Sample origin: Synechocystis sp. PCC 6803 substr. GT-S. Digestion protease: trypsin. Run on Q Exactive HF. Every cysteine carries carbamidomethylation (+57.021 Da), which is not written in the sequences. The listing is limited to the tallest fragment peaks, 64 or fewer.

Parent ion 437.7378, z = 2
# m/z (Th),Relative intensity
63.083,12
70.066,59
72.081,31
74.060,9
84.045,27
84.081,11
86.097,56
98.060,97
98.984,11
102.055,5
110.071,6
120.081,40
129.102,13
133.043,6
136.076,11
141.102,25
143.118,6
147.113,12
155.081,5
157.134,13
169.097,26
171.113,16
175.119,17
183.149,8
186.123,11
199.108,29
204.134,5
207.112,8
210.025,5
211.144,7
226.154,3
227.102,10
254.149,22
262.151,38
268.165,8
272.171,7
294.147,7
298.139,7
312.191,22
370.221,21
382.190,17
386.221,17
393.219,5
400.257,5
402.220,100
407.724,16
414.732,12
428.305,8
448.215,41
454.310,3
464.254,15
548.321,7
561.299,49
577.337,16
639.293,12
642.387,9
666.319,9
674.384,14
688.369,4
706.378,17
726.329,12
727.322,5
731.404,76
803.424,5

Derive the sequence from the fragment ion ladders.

At charge 2+, a precursor m/z of 437.7378 gives a neutral mass of 873.461 Da.

Stepping through the y ions from the C-terminus, beginning from water plus a proton (19.018):
y1 147.113: +128.095 = K
y2 294.147: +147.034 = M(+15.99)
y4 464.254: +170.107 = a gap that fits A + V, or G + L/I (order open)
y5 577.337: +113.083 = L/I
y6 706.378: +129.041 = E
y7 803.424: +97.046 = P
Step from the final y ion to the whole peptide (MH+): 71.04 = A

b series from the N-terminal end, starting value H+ (1.007):
b2 169.097: +168.090 = a gap that fits A + P (order open)
b3 298.139: +129.042 = E

Reading, N- to C-terminus: APEL[gap 170.107]M[+15.9949]K (unresolved stretches are given as masses). Leu and Ile weigh the same, so both are written L.

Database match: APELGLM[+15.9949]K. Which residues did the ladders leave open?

- GL: calculated 170.106, observed 170.107
Calculated mass 873.463 Da; observed 873.461 Da.

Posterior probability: 99%
Annotation: 70.066 -> Imm-P | 84.045 -> Imm-E-H2O | 84.081 -> Imm-K-NH3 | 86.097 -> Imm-L/I | 102.055 -> Imm-E | 129.102 -> y1-H2O | 141.102 -> a2 | 147.113 -> y1 | 169.097 -> b2 | 294.147 -> y2 | 298.139 -> b3 | 370.221 -> y7-CH4SO 2+ | 400.257 -> y4-CH4SO | 402.220 -> y7 2+ | 464.254 -> y4 | 577.337 -> y5 | 688.369 -> y6-H2O | 706.378 -> y6 | 803.424 -> y7